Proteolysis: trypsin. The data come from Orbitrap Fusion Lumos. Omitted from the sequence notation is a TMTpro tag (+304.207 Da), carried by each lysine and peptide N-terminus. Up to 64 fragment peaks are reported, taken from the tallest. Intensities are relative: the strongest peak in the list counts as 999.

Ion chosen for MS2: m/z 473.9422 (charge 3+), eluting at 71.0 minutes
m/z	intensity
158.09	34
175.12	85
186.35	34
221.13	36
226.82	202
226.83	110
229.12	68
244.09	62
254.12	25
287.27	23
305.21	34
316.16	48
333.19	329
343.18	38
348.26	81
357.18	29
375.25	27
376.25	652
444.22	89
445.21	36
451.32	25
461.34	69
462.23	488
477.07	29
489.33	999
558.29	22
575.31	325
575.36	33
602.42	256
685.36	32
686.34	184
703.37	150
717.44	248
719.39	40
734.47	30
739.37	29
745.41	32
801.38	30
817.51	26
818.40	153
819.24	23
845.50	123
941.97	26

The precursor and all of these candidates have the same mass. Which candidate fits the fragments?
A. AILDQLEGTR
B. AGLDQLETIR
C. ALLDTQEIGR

AILDQLEGTR, choice A. Count of matched b and y ions: 11 for A, 2 for B and 7 for C.

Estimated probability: 99%
Marked peaks: y1 175.12 | y3 333.19 | y4 462.23 | y5 575.31 | y6 703.37 | y7 818.40 | b1 376.25 | b2 489.33 | b3 602.42 | b4 717.44 | b5 845.50 | y1-17 158.09 | y3-17 316.16 | y4-18 444.22 | y4-17 445.21 | y5-17 558.29 | y6-18 685.36 | y6-17 686.34 | y6-18^2+ 343.18 | a1 348.26 | a2 461.34 | a5 817.51 | LD internal 229.12 | DQ internal 244.09 | LDQ internal 357.18 | whole tag 305.21